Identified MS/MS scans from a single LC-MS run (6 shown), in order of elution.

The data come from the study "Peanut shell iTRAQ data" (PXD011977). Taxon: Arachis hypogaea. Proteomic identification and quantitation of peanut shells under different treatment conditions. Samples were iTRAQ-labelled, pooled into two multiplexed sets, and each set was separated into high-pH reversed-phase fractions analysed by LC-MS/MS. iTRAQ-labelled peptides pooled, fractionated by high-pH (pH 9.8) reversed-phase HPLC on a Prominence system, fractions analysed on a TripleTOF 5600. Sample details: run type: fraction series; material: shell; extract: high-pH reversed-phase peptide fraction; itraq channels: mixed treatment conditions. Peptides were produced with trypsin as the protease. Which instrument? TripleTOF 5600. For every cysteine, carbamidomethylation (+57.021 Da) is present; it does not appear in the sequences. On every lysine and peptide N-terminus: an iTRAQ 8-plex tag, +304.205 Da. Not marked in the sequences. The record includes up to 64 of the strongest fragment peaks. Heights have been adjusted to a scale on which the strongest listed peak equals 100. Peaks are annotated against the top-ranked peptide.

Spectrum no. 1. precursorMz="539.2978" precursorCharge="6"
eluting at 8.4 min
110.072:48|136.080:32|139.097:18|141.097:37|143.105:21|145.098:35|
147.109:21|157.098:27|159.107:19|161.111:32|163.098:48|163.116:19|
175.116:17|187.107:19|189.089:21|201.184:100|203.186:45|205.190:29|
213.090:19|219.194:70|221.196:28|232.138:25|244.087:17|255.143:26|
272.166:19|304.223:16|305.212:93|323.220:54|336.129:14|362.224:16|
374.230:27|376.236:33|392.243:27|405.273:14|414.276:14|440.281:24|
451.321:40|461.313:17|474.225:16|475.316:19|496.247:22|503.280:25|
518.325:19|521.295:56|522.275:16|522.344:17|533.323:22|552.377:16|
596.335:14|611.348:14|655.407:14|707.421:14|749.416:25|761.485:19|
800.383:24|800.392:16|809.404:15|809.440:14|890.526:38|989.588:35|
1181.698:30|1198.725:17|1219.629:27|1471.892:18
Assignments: 175.12: y1, 255.14: y2-NH3, 272.17: y2, 305.21: cleaved tag, 392.24: b1, 503.28: b2-H2O, 521.30: b2, 761.49: y4, 809.40: y12^2+, 890.53: y5, 989.59: y6, 1181.70: b5, 1219.63: y8
Potential peptides:
* SEIDKKPDSVDDVEGKPR | good
Modified residues: only the fixed ones | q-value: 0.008 | Measured neutral mass: 3229.743 Da

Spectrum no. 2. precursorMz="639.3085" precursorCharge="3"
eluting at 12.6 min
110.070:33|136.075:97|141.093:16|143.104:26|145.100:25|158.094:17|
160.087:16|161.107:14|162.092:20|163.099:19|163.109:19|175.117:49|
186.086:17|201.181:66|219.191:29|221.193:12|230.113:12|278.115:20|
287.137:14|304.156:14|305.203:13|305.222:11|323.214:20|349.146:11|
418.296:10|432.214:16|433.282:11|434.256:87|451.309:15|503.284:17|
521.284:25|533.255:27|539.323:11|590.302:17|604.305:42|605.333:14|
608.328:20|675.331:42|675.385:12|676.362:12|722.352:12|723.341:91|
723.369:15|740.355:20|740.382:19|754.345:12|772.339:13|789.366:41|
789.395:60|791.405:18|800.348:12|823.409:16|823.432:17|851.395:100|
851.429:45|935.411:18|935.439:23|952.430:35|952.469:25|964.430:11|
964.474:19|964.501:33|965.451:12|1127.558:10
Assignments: 136.08: Imm-Y, 158.09: y1-NH3, 175.12: y1, 186.09: internal-NA, 230.11: internal-TQ, 287.14: y2-NH3, 304.16: y2, 349.15: internal-YNA, 432.21: y3, 434.26: b1, 503.28: b2-H2O, 521.28: b2, 533.26: y4, 590.30: b3-H2O, 604.31: y5, 608.33: b3, 675.33: y6, 723.34: b4, 772.34: y7-NH3, 789.40: y7, 823.41: a5, 851.40: b5, 935.41: y8-NH3, 952.43: y8, 964.50: b6, 1127.56: b7
Potential peptides:
* ESSDQLYNAATQER | firm
Modified residues: only the fixed ones | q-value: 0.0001 | Measured neutral mass: 1914.904 Da

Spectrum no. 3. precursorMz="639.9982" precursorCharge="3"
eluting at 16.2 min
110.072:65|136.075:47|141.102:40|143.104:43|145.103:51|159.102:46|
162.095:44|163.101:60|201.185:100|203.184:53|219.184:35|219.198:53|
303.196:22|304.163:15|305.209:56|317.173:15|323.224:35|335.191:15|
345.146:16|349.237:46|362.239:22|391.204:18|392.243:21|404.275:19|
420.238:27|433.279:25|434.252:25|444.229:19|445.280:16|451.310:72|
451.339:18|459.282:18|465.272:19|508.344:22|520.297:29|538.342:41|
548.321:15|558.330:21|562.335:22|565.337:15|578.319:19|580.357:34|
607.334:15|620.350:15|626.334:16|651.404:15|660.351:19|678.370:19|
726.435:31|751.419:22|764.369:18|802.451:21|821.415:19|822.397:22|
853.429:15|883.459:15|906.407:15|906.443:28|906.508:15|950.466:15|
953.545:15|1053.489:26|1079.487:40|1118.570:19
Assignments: 305.21: cleaved tag, 392.24: b1, 451.31: y1, 520.30: b2, 538.34: y2, 726.44: y4, 821.42: b4, 950.47: b5, 1079.49: b6
Potential peptides:
* SQWDEEISTSK | good
Modified residues: only the fixed ones | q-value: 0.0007 | Measured neutral mass: 1916.973 Da

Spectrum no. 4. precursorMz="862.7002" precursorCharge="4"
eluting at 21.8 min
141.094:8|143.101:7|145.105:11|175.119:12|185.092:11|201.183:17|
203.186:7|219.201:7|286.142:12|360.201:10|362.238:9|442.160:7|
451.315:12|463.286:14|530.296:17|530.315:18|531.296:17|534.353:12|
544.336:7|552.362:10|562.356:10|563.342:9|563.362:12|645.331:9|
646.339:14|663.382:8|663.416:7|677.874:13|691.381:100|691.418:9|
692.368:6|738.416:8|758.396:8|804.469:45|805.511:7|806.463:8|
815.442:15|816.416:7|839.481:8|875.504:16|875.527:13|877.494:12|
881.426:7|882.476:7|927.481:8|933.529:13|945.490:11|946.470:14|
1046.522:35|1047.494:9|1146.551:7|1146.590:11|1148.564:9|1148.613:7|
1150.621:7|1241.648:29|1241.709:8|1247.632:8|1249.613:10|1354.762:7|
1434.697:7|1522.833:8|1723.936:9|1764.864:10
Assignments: 451.32: y1, 534.35: y2-H2O, 552.36: y2, 663.38: y3-H2O, 677.87: b6^2+, 691.38: y10^2+, 738.42: y4, 839.48: y5, 882.48: b11-H2O^2+, 1241.65: b5, 1354.76: b6, 1522.83: b8, 1764.86: b11-NH3
Potential peptides:
* KMEEDLPADGSVADVSLNETGETK | good
Modified residues: only the fixed ones | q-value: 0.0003 | Measured neutral mass: 3446.772 Da

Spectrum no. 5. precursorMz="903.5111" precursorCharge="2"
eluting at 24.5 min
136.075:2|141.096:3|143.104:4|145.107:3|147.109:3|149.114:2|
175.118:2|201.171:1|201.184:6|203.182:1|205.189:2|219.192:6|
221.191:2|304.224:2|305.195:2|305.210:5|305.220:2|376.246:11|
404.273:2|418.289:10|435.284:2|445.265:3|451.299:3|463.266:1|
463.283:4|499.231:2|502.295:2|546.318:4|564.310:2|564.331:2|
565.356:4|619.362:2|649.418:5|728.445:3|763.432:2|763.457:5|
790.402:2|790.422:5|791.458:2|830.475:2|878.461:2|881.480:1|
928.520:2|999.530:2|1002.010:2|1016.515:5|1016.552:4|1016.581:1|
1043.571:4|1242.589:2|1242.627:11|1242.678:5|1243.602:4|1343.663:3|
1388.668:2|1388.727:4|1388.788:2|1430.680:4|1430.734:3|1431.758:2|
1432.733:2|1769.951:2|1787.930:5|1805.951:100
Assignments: 136.08: Imm-Y, 305.21: cleaved tag, 418.29: b1, 565.36: b2, 649.42: y3, 763.46: y4, 1043.57: b6, 1388.73: y9
Potential peptides:
* IFYTVDNPTK | good
Modified residues: only the fixed ones | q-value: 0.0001 | Measured neutral mass: 1805.008 Da

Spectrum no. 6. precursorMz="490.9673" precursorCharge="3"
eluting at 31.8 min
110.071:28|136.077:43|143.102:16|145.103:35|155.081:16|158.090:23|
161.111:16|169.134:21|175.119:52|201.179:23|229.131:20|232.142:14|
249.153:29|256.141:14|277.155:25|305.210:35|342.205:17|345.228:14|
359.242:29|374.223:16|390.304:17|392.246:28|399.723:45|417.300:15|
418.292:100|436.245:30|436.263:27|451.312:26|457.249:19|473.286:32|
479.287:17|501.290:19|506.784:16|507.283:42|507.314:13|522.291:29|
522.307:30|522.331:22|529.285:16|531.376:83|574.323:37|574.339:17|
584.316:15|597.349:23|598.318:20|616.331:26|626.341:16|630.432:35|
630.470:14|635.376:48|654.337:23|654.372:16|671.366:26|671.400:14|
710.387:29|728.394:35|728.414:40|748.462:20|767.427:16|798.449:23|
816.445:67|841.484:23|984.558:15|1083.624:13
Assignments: 158.09: y1-NH3, 175.12: y1, 232.14: y2, 305.21: cleaved tag, 345.23: y3, 390.30: a1, 418.29: b1, 473.29: y5, 531.38: b2, 574.32: y6, 710.39: y8-H2O, 728.41: y8, 841.48: y9
Potential peptides:
* ILVLGPTGAIGR | firm
Modified residues: only the fixed ones | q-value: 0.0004 | Measured neutral mass: 1469.880 Da